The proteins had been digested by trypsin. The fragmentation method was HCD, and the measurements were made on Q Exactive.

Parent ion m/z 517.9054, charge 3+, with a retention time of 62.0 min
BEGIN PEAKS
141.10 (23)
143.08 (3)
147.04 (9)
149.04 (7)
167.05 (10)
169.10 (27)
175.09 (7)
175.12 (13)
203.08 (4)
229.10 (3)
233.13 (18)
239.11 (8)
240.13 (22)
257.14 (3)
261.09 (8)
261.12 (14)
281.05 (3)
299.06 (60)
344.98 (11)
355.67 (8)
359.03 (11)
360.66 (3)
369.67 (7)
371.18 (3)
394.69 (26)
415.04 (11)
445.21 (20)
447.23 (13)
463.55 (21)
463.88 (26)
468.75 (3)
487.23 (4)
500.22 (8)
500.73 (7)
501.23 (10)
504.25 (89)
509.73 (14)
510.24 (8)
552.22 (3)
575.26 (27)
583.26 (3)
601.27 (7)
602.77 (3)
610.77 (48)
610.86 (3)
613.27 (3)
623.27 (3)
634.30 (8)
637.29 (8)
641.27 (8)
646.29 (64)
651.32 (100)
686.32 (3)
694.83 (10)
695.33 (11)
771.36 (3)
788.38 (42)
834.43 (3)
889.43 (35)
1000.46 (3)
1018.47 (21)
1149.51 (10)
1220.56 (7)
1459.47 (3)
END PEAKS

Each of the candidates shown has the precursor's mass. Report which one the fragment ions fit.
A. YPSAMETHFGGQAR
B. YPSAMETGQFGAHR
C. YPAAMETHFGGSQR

Option C. Counting the matched b and y ions gives 5 for A, 5 for B and 17 for C.

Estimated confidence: near certain, 99%
Peak labels: y6 (651.32), y5 (504.25), y12²⁺ (646.29), y11²⁺ (610.77), y7 (788.38), y8 (889.43), y10²⁺ (575.26), int. PA (169.10), y13³⁺ isotope (463.88), y7²⁺ (394.69), int. PA-CO (141.10), int. PAA (240.13), y9 (1018.47), y13³⁺ (463.55), y8²⁺ (445.21), a2 (233.13), y9²⁺ (509.73), b2 (261.12), y4 (447.23), y1 (175.12), y13²⁺ isotope (695.33), y13²⁺ (694.83), y10 (1149.51), int. PAAME (500.22), y12-H2O²⁺ (637.29), y6-NH3 (634.30), int. ME (261.09), int. TH (239.11), int. AM-CO (175.09), y11 (1220.56), y9-H2O²⁺ (500.73), int. PAAMET (601.27), int. AM (203.08), int. AA (143.08), y9-H2O (1000.46), int. PAAM (371.18)